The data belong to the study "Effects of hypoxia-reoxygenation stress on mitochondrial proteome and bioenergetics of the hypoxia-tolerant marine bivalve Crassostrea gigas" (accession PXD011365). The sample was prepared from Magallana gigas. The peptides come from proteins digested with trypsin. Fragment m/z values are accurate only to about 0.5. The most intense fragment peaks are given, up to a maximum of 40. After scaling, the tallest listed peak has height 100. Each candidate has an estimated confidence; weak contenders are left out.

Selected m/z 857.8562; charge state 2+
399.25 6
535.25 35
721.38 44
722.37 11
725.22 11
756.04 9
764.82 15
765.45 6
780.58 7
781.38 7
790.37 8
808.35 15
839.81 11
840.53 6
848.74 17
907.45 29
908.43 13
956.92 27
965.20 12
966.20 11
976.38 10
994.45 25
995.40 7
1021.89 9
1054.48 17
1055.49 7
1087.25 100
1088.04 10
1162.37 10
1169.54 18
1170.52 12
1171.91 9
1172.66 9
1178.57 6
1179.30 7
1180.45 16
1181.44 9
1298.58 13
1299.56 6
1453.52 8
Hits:
  GETEEDFWWC[Carbamidomethyl]IDK | almost certain, 99%
Modifications: carbamidomethylation on C10 | Elemental formula: C77H103N17O26S | Monoisotopic mass: 1713.6981 Da | Precursor mass error: -0.1 ppm | Explained intensity: 57% | Observed mass: 1713.698 Da | Stretches of unproven order: G1-E2, T3-E4, C10-I11, D12-K13
Peak assignments: y4 535.25, y5 +W 721.38, y6 +W 907.45, y7 +F 1054.48, y8 +D 1169.54, y9 +E 1298.58, y11++ +TE 764.82, b7 808.35, b8 +W 994.45, b9 +W 1180.45, b11 +C[Carbamidomethyl]I 1453.52, y11-H2O++ 756.04, b4-H2O 399.25, b7-H2O 790.37, b8-H2O 976.38, p-H2O++ 848.74, y5 isotope 722.37, y6 isotope 908.43, b8 isotope 995.40, y7 isotope 1055.49, y8 isotope 1170.52, b9 isotope 1181.44, y9 isotope 1299.56